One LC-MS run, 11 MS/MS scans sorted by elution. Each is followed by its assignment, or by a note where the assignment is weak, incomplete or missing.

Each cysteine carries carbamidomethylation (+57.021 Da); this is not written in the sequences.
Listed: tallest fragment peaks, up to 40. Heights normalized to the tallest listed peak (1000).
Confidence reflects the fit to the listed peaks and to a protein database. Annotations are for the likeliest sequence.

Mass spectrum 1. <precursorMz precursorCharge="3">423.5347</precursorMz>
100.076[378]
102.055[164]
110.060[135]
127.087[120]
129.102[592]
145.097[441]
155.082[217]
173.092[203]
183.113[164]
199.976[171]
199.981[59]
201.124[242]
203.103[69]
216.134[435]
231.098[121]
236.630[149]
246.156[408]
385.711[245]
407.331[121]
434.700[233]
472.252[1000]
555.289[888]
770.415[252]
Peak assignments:
246.156,y2
472.252,y4
236.630,y4^2
434.700,y7^2
173.092,b2
555.289,y5-H3PO4
770.415,y7-H3PO4
385.711,y7-H3PO4^2
155.082,b2-H2O
145.097,a2
203.103,internal TE-CO
216.134,internal SK
231.098,internal TE
102.055,imm(E)
Potential peptides:
1. ATEVSKT[Phospho]PEAR (95%)

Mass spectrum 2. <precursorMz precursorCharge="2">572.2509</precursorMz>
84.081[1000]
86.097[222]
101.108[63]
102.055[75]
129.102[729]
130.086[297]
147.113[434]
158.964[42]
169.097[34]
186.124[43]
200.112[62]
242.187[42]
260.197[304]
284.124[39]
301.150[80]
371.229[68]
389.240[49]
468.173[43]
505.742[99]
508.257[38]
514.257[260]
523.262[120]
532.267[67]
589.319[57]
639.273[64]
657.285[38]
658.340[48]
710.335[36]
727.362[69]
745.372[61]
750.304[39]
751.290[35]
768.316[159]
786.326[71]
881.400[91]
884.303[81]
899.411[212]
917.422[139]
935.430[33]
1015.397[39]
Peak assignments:
147.113,y1
260.197,y2
389.240,y3
589.319,y5
1015.397,y9
186.124,b2
301.150,b3
884.303,b8
129.102,y1-H2O
130.086,y1-NH3
242.187,y2-H2O
371.229,y3-H2O
658.340,y6-H3PO4
745.372,y7-H3PO4
917.422,y9-H3PO4
169.097,b2-NH3
284.124,b3-NH3
657.285,b7-H3PO4
786.326,b8-H3PO4
899.411,b9-H3PO4
101.108,a1
523.262,prec-H3PO4^2
84.081,imm(K-NH3)
86.097,imm(L/I)
102.055,imm(E)
Potential peptides:
1. KGDSS[Phospho]AEELK (80%)
2. KGDS[Phospho]SAEELK (20%)
The fragments leave the site open.

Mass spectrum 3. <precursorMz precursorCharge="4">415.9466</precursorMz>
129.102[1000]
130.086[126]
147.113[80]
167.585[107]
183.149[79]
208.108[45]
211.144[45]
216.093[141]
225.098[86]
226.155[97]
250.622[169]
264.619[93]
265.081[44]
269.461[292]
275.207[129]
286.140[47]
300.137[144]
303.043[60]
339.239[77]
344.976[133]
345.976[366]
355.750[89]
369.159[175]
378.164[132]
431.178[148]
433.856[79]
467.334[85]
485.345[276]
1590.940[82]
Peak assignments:
147.113,y1
275.207,y2
485.345,y4
355.750,y6^2
225.098,b2
265.081,b4^2
129.102,y1-H2O
130.086,y1-NH3
467.334,y4-H2O
431.178,b4-H3PO4
216.093,b4-H3PO4^2
264.619,b5-H3PO4^2
300.137,b6-H3PO4^2
339.239,internal KPL
Potential peptides:
1. HSHS[Phospho]PASS[Phospho]PKPLKK (70%)
2. HSHS[Phospho]PAS[Phospho]SPKPLKK (20%)
3. HS[Phospho]HSPASS[Phospho]PKPLKK (5%)
The fragments leave the site open.

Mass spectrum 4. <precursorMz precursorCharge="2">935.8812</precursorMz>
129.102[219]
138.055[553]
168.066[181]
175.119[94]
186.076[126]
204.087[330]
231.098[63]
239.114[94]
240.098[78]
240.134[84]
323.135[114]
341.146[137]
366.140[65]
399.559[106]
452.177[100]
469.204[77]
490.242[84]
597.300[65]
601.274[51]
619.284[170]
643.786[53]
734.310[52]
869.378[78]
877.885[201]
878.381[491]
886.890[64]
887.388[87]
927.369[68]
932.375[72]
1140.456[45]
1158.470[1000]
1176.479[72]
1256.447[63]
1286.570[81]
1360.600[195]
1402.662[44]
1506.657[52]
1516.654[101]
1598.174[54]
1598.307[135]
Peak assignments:
175.119,y1
490.242,y3
619.284,y4
734.310,y5
1256.447,y9
601.274,y4-H2O
932.375,y7-H3PO4
1158.470,y9-H3PO4
1286.570,y10-H3PO4
643.786,y10-H3PO4^2
1516.654,y12-H3PO4
239.114,b2-H2O
240.098,b2-NH3
341.146,b3-NH3
469.204,b4-H2O
597.300,b5-H2O
886.890,prec-H3PO4^2
927.369,prec-NH3^2
231.098,internal TE
887.388,prec-H3PO4^2 13C
Potential peptides:
1. QQTEKPES[Phospho]EDEWER (99%)

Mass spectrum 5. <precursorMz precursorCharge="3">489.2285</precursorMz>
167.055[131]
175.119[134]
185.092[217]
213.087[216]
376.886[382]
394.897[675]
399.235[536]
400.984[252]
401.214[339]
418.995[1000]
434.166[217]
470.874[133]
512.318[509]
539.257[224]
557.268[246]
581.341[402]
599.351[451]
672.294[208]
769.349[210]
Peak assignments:
175.119,y1
401.214,y3
434.166,y7^2
399.235,b3
512.318,b4
599.351,b5
557.268,y5-H3PO4
672.294,y6-H3PO4
769.349,y7-H3PO4
581.341,b5-H2O
185.092,internal SP
213.087,internal PD
Potential peptides:
1. RLEISPDSS[Phospho]PER (70%)
2. RLEISPDS[Phospho]SPER (30%)
The fragments leave the site open.

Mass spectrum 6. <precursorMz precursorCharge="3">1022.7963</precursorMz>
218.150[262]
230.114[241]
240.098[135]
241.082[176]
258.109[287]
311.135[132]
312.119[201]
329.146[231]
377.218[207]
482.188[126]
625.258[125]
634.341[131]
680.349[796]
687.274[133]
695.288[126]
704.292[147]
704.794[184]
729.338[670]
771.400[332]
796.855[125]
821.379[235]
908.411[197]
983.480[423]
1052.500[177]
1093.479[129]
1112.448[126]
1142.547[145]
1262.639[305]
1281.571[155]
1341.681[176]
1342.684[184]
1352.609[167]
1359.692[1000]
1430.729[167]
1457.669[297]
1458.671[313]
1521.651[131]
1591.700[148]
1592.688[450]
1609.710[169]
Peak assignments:
218.150,y2
634.341,y6
771.400,y7
983.480,y9
1457.669,y13
729.338,y13^2
258.109,b2
329.146,b3
1609.710,b16
1052.500,y10-H3PO4
1262.639,y12-H3PO4
1359.692,y13-H3PO4
680.349,y13-H3PO4^2
1430.729,y14-H3PO4
240.098,b2-H2O
241.082,b2-NH3
311.135,b3-H2O
312.119,b3-NH3
1112.448,b11-H2O
625.258,b12-H2O^2
704.292,b14-H2O^2
1521.651,b15-NH3
1591.700,b16-H2O
1592.688,b16-NH3
230.114,a2
687.274,internal PPLS[Phospho]PD
704.794,b14-H2O^2 13C
1458.671,y13 13C
Potential peptides:
1. QEASTGQSPEDHASLAPPLS[Phospho]PDHSSLEAK (90%)

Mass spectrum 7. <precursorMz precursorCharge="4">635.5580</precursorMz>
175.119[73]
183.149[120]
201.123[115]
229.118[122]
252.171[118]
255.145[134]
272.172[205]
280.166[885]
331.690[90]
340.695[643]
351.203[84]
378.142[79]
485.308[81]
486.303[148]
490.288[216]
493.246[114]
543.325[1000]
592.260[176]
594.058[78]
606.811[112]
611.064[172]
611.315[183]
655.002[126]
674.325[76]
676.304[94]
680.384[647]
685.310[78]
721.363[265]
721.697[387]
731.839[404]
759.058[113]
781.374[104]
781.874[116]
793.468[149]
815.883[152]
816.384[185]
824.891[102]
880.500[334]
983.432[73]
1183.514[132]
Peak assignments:
175.119,y1
272.172,y2
486.303,y4
543.325,y5
680.384,y6
340.695,y6^2
793.468,y7
880.500,y8
490.288,y9^2
721.363,y19^3
759.058,y20^3
378.142,b3
685.310,b18^3
255.145,y2-NH3
331.690,y6-H2O^2
280.166,b3-H3PO4
351.203,b4-H3PO4
493.246,b9-H3PO4^2
674.325,b12-H3PO4^2
731.839,b13-H3PO4^2
781.374,b14-H3PO4^2
824.891,b15-H3PO4^2
611.064,prec-H3PO4^4
201.123,internal SI
611.315,prec-H3PO4^4 13C
721.697,y19^3 13C
781.874,b14-H3PO4^2 13C
Potential peptides:
1. S[Phospho]PLAEHRPDAYQDVSIHGTLPR (99%)

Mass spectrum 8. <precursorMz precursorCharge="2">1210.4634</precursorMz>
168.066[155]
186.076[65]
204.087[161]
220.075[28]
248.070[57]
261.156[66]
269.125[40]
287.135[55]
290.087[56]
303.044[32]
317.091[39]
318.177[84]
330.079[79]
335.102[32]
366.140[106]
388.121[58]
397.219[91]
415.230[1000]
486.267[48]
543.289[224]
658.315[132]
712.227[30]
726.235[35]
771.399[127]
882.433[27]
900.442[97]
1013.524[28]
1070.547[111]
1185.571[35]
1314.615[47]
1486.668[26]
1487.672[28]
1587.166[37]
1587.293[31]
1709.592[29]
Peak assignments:
261.156,y3
318.177,y4
415.230,y5
486.267,y6
543.289,y7
658.315,y8
771.399,y9
900.442,y10
1013.524,y11
1070.547,y12
1185.571,y13
1314.615,y14
1486.668,y16
248.070,b2
335.102,b3
882.433,y10-H2O
317.091,b3-H2O
220.075,a2
269.125,internal PGGG
1487.672,y16 13C
Potential peptides:
1. CSSS[Phospho]SGGGSSGDEDGLELDGAPGGGK (30%)
2. CSSSS[Phospho]GGGSSGDEDGLELDGAPGGGK (25%)
3. CSSSSGGGS[Phospho]SGDEDGLELDGAPGGGK (20%)
4. CSSSSGGGSS[Phospho]GDEDGLELDGAPGGGK (20%)
The fragments leave the site open.

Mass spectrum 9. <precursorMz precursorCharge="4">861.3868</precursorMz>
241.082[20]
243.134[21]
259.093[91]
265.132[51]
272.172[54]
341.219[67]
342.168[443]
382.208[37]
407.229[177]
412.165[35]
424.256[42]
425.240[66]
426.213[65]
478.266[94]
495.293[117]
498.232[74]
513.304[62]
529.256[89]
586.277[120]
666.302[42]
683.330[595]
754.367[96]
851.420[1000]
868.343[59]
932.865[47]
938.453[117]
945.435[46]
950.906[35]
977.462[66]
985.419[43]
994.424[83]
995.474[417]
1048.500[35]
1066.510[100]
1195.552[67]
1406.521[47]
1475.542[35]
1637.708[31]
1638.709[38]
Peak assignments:
272.172,y2
529.256,y4
265.132,y4^2
586.277,y5
683.330,y6
342.168,y6^2
754.367,y7
851.420,y8
426.213,y8^2
938.453,y9
995.474,y10
1066.510,y11
1195.552,y12
341.219,b3
513.304,b5
666.302,y6-NH3
977.462,y10-H2O
1048.500,y11-H2O
424.256,b4-H2O
425.240,b4-NH3
495.293,b5-H2O
950.906,b18-H2O^2
994.424,b19-H2O^2
241.082,internal EE-H2O
243.134,internal LE
259.093,internal EE
412.165,internal PGPC
Potential peptides:
1. QVLTAPGS[Phospho]AGQPRSEDEDSLEEAGSPAPGPCPR (30%)
2. QVLTAPGSAGQPRSEDEDS[Phospho]LEEAGSPAPGPCPR (30%)
3. QVLTAPGSAGQPRS[Phospho]EDEDSLEEAGSPAPGPCPR (30%)
The fragments leave the site open.

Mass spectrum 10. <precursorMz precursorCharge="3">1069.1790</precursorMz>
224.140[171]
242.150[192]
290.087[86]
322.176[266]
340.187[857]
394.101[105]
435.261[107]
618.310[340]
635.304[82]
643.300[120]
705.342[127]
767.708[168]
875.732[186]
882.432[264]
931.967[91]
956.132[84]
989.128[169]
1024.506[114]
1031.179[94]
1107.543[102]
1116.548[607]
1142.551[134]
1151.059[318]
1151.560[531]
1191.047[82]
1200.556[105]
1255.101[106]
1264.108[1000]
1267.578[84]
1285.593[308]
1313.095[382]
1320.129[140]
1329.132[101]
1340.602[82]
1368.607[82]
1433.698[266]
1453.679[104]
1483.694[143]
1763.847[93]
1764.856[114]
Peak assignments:
618.310,y6
705.342,y7
1285.593,y12
643.300,y12^2
1453.679,y14
1763.847,y17
882.432,y17^2
931.967,y18^2
1024.506,y20^2
1116.548,y22^2
1313.095,y25^2
242.150,b2
1267.578,y12-H2O
1107.543,y22-H2O^2
1151.059,y23-H3PO4^2
1191.047,y23-H2O^2
1264.108,y25-H3PO4^2
1368.607,y26-H2O^2
1433.698,y28-H3PO4^2
224.140,b2-H2O
322.176,b3-NH3
435.261,b4-NH3
340.187,internal PLE
394.101,internal PES[Phospho]
1151.560,y23-H3PO4^2 13C
1764.856,y17 13C
Potential peptides:
1. QLPLEPES[Phospho]PSGQVGPRPAPPQEESPSSEAK (85%)
2. other (15%)

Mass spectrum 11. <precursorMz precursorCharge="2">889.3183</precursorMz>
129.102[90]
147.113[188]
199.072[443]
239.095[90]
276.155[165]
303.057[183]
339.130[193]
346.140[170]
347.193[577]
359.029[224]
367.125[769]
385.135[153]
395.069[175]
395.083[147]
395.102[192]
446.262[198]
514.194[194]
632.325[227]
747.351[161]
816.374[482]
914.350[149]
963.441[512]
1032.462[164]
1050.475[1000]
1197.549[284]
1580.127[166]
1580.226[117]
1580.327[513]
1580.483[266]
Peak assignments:
147.113,y1
276.155,y2
347.193,y3
446.262,y4
632.325,y6
747.351,y7
914.350,y8
129.102,y1-H2O
816.374,y8-H3PO4
963.441,y9-H3PO4
1050.475,y10-H3PO4
1197.549,y11-H3PO4
385.135,b4-H3PO4
Potential peptides:
1. EGS[Phospho]EFSFS[Phospho]DGEVAEK (99%)

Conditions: Organism(s): Homo sapiens. Sample details: strain: U2OS; material: cells; genotype: stable HA-RelA expression; treatment: vehicle (DMSO); dose: 0.1% DMSO; time: 120 min; medium: DMEM with 10% FBS; extract: anti-HA RelA immunoprecipitation, TiO2 phosphopeptide enrichment. The digest was prepared with trypsin. These are HCD spectra acquired on Q Exactive HF.